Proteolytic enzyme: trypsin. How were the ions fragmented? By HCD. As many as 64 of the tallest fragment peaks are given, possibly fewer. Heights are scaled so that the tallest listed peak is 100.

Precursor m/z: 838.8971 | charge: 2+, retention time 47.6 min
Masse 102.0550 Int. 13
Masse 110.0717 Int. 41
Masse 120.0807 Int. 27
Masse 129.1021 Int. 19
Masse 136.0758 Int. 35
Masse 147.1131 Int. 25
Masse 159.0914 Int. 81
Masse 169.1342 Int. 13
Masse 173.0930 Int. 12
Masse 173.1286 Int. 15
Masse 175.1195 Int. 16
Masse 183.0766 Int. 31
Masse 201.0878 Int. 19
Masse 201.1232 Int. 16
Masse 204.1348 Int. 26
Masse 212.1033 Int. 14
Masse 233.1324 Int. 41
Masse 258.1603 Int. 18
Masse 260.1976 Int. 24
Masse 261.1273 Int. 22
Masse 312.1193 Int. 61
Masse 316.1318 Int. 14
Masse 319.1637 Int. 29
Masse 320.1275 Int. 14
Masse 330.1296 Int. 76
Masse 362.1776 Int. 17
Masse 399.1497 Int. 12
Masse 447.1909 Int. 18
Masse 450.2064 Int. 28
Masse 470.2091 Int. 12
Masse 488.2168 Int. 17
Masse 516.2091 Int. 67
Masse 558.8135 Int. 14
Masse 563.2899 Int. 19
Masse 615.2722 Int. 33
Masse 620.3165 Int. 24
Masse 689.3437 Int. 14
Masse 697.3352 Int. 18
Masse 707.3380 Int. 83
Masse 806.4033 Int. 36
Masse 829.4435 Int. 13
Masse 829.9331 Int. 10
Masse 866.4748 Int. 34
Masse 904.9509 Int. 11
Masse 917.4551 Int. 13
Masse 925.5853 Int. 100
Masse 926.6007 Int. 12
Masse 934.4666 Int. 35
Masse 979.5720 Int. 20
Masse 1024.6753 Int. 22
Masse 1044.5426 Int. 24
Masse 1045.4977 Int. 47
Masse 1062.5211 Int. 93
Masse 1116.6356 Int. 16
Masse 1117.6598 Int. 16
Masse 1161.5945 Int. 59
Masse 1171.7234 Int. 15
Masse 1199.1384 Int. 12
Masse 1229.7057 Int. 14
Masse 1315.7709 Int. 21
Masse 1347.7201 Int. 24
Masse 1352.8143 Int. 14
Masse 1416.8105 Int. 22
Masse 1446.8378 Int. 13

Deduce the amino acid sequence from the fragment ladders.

Neutral mass 1675.780 Da (precursor m/z 838.8971, 2+).

y ladder (C-terminus first), start = water + proton (19.018):
y1 147.1131: +128.0953 = K
y2 204.1348: +57.0217 = G
y3 319.1637: +115.0289 = D
y4 450.2064: +131.0427 = M
y5 563.2899: +113.0835 = L/I
y6 620.3165: +57.0266 = G
y7 707.3380: +87.0215 = S
y8 806.4033: +99.0653 = V
y9 934.4666: +128.0633 = Q
y10 1062.5211: +128.0545 = Q
y11 1161.5945: +99.0734 = V
From the last y ion up to MH+: 515.19 = an open gap

b ladder (N-terminus first), start = proton (1.007):
b2 201.0878: +200.0805 = possibly A + E
b3 330.1296: +129.0418 = E
b4 516.2091: +186.0795 = W
b5 615.2722: +99.0631 = V

These steps get as far as [200.0805]EWVQQVSGLMDGK, leaving the gaps open. Read L as L or I.

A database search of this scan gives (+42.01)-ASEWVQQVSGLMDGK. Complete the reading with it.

200.0805 = (+42.01)-AS (calculated 200.080)
The whole peptide comes to 1675.788 Da, against 1675.780 measured.

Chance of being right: 0.99
Fragment assignments:
ion	m/z
y1	147.1131
y2	204.1348
y3	319.1637
y4	450.2064
y5	563.2899
y6	620.3165
y7	707.3380
y8	806.4033
y9	934.4666
y10	1062.5211
y11	1161.5945
b2	201.0878
b3	330.1296
b4	516.2091
b5	615.2722
y1-H2O	129.1021
y9-NH3	917.4551
y10-NH3	1045.4977
b2-H2O	183.0766
b3-H2O	312.1193
a2	173.0930
a4	488.2168
int EW	316.1318
imm E	102.0550
imm W	159.0914